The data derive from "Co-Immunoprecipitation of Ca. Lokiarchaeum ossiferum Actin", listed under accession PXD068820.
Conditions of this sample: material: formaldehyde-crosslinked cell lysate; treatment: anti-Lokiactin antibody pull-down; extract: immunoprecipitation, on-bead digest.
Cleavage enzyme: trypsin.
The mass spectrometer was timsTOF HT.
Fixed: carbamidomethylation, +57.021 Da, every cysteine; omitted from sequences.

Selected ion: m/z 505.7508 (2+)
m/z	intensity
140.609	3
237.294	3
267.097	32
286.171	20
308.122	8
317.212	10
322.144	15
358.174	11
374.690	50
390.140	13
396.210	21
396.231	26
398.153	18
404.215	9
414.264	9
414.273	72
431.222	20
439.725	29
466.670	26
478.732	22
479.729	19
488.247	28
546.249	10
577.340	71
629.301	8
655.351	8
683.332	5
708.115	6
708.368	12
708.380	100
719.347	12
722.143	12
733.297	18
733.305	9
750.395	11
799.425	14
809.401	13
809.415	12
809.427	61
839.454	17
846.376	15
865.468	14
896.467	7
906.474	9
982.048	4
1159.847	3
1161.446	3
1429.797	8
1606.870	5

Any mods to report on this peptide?
The answer is no.

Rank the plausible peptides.
GGSTMYPGLK
Conf.: 99%

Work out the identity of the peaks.
414.27: y4
577.34: y5
708.38: y6
809.43: y7
896.47: y8
396.21: y7-H2O^2
439.73: y8-H2O^2
733.30: b8-H2O
846.38: b9-H2O

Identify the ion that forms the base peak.
m/z 708.380 is due to y6, that is, the last 6 residues (MYPGLK), charge 1+.